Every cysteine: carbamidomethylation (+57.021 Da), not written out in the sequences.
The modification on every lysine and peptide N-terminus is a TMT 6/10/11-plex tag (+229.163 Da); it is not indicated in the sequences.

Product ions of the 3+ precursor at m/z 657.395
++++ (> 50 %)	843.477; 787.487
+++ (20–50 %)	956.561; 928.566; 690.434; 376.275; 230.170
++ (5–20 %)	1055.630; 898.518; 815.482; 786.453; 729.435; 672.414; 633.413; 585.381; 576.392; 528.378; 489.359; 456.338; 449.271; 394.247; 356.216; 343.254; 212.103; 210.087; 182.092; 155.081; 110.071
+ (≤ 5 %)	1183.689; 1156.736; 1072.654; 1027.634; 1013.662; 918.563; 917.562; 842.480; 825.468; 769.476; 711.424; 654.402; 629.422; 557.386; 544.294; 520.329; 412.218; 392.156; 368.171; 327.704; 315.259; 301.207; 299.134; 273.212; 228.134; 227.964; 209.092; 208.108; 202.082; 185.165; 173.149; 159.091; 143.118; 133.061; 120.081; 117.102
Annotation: 376.275 y1, 489.359 y2, 576.392 y3, 633.413 y4, 690.434 y5, 787.487 y6, 394.247 y6++, 343.254 b1, 456.338 b2, 585.381 b3, 672.414 b4, 729.435 b5, 786.453 b6, 843.477 b7, 956.561 b8, 1055.630 b9, 1183.689 b10, 769.476 y6-H2O, 898.518 y7-NH3, 449.271 y7-H2O++, 654.402 b4-H2O, 711.424 b5-H2O, 825.468 b7-H2O, 315.259 a1, 557.386 a3, 815.482 a7, 928.566 a8, 1027.634 a9, 155.081 internal-PG, 202.082 internal-SGG, 212.103 internal-PGG, 228.134 internal-VQ, 299.134 internal-PGGS, 412.218 internal-PGGSL, 230.170 whole tag
Rank 1: LLESGGGLVQPGGSLK, 0.99
Formula: C82[13C]8H154N20[15N]2O26 | Explained intensity: 84% | Backbone bonds with an ion: 15 of 15 | Neutral mass: 1969.163 Da | Residues whose order the peaks leave open: none

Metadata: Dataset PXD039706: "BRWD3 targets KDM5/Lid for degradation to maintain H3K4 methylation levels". The sample derives from Drosophila melanogaster. The sample: material: embryos; time: 18-24 h after egg laying; extract: anti-HA immunoprecipitation; mixed conditions: BRWD3-HA IP and Oregon-R control IP, 3 replicates each. Proteolysis: trypsin. Recorded with HCD fragmentation (instrument: Orbitrap Fusion).